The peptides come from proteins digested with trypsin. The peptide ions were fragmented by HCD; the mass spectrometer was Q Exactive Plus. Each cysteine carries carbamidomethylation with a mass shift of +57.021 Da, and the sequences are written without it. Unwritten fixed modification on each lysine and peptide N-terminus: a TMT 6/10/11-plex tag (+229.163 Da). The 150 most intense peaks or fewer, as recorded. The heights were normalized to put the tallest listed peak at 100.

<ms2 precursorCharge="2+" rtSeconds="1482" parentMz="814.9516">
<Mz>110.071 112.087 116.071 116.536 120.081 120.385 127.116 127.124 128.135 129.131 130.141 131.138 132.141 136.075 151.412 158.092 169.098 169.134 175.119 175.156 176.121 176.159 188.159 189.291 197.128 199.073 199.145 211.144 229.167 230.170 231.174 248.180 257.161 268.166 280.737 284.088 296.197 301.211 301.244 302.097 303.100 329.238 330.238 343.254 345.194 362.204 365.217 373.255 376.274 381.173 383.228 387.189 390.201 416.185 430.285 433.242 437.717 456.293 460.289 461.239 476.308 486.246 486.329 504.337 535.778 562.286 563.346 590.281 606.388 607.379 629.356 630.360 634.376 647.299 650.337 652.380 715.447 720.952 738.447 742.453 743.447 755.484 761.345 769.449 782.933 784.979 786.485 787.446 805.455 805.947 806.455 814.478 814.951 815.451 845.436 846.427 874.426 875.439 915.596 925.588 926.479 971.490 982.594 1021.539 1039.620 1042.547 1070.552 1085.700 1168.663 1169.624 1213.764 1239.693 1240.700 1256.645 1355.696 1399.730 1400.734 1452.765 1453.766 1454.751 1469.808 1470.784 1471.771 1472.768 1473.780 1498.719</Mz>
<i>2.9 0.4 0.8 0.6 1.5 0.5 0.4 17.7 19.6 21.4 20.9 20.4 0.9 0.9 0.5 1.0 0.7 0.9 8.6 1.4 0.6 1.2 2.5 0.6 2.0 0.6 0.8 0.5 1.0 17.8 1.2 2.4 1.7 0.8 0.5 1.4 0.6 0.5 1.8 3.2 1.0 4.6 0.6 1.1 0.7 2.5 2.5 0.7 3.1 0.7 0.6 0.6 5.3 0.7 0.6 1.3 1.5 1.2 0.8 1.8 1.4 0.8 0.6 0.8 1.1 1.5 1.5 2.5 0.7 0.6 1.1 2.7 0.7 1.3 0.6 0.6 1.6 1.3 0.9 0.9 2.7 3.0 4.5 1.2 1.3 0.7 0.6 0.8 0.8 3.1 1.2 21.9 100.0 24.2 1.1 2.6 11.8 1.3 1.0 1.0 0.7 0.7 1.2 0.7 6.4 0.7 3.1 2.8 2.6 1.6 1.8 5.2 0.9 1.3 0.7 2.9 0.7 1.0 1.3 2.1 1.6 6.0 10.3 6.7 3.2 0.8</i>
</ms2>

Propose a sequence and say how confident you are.
CAEGGGLPVVSVVR - high, 99%

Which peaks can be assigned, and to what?
imm(R-17): 112.087
tag reporter: 127.124
tag reporter: 128.135
tag reporter: 129.131
tag reporter: 130.141
tag reporter: 131.138
tag reporter iso1: 132.141
y1-17: 158.092
y1: 175.119
y1 iso1: 176.121
tag ion: 230.170
tag ion iso1: 231.174
y2-17: 257.161
int(GLP): 268.166
int(PVV): 296.197
a1: 362.204
y3: 373.255
int(PVVS): 383.228
b1: 390.201
a2: 433.242
y4: 460.289
b2: 461.239
a3: 562.286
b3: 590.281
b4: 647.299
y7-17: 738.447
y7: 755.484
b6: 761.345
precursor-18^2+: 805.947
precursor-18^2+ iso1: 806.455
precursor^2+: 814.951
precursor^2+ iso1: 815.451
b7: 874.426
y9: 925.588
b8: 971.490
y10: 982.594
y11: 1039.620
a9: 1042.547
b9: 1070.552
y12: 1168.663
b10: 1169.624
y13: 1239.693
y13 iso1: 1240.700
b11: 1256.645
b12: 1355.696

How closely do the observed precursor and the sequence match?
Expected m/z 814.9532; deviation -2.0 ppm.

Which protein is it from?
Exosome complex component CSL4 (EXOSC1, A0A8V0ZFF0), residues 43 to 56.

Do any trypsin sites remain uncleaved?
Zero.